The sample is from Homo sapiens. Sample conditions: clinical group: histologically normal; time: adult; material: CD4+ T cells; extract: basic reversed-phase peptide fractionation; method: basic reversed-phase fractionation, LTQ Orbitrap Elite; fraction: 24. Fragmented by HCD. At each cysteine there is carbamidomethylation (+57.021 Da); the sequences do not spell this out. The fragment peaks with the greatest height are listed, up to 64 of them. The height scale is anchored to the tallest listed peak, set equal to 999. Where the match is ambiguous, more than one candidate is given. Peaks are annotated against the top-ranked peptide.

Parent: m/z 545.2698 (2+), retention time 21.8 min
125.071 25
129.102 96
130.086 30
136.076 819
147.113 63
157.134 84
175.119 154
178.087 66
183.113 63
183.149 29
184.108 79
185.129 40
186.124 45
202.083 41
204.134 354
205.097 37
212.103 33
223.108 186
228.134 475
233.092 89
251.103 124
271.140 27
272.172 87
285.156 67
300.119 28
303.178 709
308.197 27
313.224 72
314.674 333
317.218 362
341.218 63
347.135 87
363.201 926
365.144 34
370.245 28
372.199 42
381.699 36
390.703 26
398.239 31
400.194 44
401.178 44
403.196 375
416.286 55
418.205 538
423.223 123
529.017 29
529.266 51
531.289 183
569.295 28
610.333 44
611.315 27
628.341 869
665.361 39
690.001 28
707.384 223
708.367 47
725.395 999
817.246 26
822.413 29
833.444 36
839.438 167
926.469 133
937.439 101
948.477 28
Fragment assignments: 175.119 -> y1, 303.178 -> y3, 418.205 -> y4, 531.289 -> y5, 628.341 -> y6, 314.674 -> y6++, 725.395 -> y7, 363.201 -> y7++, 839.438 -> y8, 926.469 -> y9, 251.103 -> b2, 365.144 -> b3, 400.194 -> y4-H2O, 401.178 -> y4-NH3, 611.315 -> y6-NH3, 708.367 -> y7-NH3, 822.413 -> y8-NH3, 233.092 -> b2-H2O, 347.135 -> b3-H2O, 223.108 -> a2, 184.108 -> int. NP-CO, 202.083 -> int. SN, 212.103 -> int. NP, 308.197 -> int. PPL, 423.223 -> int. PPLN(deam), 136.076 -> Y immonium
Sequences that fit:
#1 YSNPPLN(deam)GAR: 99%
Formula: C47H72N14O16
Mass error: -0.0 ppm
Cleavages seen: 8 of 9
Protein: Aspartate aminotransferase, mitochondrial (GOT2, P00505)
Protein positions: 316-325
Measured neutral mass: 1088.525 Da